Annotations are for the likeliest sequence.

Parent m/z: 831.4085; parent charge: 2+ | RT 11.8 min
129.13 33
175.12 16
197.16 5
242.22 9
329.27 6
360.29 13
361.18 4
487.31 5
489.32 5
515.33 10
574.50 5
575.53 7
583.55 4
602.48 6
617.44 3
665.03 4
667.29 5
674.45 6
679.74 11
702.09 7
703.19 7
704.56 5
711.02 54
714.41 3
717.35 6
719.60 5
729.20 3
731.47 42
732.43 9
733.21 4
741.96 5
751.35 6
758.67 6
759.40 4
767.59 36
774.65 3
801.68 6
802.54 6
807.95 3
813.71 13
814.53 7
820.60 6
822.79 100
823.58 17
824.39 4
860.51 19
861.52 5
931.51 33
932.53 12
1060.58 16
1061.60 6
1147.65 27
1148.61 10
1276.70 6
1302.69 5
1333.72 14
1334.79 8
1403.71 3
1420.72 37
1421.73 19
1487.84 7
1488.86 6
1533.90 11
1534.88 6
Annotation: 175.12 is y1, 242.22 is b2, 329.27 is b3, 360.29 is y3, 361.18 is y3 iso1, 487.31 is a5, 489.32 is y4, 515.33 is b5, 602.48 is b6, 617.44 is y5, 667.29 is y13++, 674.45 is y6, 711.02 is y14++, 731.47 is y7 or b7, 767.59 is y15++, 802.54 is b8, 822.79 is precursor-H2O++, 860.51 is y8, 861.52 is y8 iso1, 931.51 is y9, 932.53 is y9 iso1, 1060.58 is y10, 1061.60 is y10 iso1, 1147.65 is y11, 1148.61 is y11 iso1, 1276.70 is y12, 1302.69 is b13, 1333.72 is y13, 1334.79 is y13 iso1, 1403.71 is y14-NH3, 1420.72 is y14, 1421.73 is y14 iso1, 1487.84 is b15, 1488.86 is b15 iso1, 1533.90 is y15, 1534.88 is y15 iso1
Best hit: KLSGESEAEGGQEGKR
Estimated confidence: 99%
Other possibilities: none
Modified residues: none; Calculated mass: 1660.8016 Da; Matched intensity: 75%; Bonds covered: 13 of 15; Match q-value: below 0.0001; Protein: Uncharacterized protein (TGRH88_077760, A0A7J6K4S4); Observed mass: 1660.802 Da; Stretches of unproven order: E9-G10, G14-K15

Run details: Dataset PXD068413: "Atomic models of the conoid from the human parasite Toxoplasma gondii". Taxon: Toxoplasma gondii. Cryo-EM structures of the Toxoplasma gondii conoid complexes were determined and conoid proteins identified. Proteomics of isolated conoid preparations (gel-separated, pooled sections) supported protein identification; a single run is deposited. The proteins were cleaved with trypsin. The instrument in this experiment was Orbitrap Eclipse. Fragment tolerance: 0.5 m/z.